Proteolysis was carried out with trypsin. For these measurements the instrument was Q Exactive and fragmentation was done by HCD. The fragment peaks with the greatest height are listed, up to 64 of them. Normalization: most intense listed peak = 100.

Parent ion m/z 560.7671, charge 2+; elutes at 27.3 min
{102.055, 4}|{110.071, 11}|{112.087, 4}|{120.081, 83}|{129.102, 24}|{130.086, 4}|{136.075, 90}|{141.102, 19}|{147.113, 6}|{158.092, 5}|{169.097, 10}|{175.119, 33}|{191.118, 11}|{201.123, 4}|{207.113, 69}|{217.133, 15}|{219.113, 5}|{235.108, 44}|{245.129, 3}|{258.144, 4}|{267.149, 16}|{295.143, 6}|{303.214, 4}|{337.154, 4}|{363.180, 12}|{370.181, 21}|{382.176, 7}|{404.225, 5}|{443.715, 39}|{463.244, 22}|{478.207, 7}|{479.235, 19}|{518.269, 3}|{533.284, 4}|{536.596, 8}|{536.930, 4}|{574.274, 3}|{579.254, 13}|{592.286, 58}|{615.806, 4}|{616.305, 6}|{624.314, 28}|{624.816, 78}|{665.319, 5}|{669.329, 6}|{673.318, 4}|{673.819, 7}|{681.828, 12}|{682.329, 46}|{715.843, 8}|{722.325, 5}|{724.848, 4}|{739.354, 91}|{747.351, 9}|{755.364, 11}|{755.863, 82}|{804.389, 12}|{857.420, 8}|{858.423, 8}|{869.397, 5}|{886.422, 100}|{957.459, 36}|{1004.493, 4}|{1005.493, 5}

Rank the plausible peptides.
YAFFEC[+57.0215]KR
Reliability: very strong
Lower-ranked matches: none in contention

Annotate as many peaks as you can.
- 102.06: E immonium
- 112.09: R-NH3 immonium
- 120.08: F immonium
- 136.08: Y immonium
- 158.09: y_1-NH3
- 175.12: y_1
- 191.12: int AF-CO
- 207.11: a_2
- 219.11: int AF
- 235.11: b_2
- 267.15: int FF-CO
- 295.14: int FF
- 303.21: y_2
- 370.18: y_5 2+
- 382.18: b_3
- 443.72: y_6 2+
- 463.24: y_3
- 479.24: y_7 2+
- 574.27: y_4-H2O
- 592.29: y_4
- 722.33: y_5-NH3
- 739.35: y_5
- 869.40: y_6-NH3
- 886.42: y_6
- 957.46: y_7

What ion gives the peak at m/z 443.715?
At m/z 443.715 the ion is y_6 2+, which denotes the last 6 residues (FFECKR), charge 2+.

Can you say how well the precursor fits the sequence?
Calculated m/z: 560.7659; error: +2.2 ppm.

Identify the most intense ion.
The m/z 886.422 peak is y_6, meaning the last 6 residues (FFECKR), charge 1+.

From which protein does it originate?
Cytochrome c oxidase assembly factor 5 (COA5, Q86WW8), residues 52 to 59.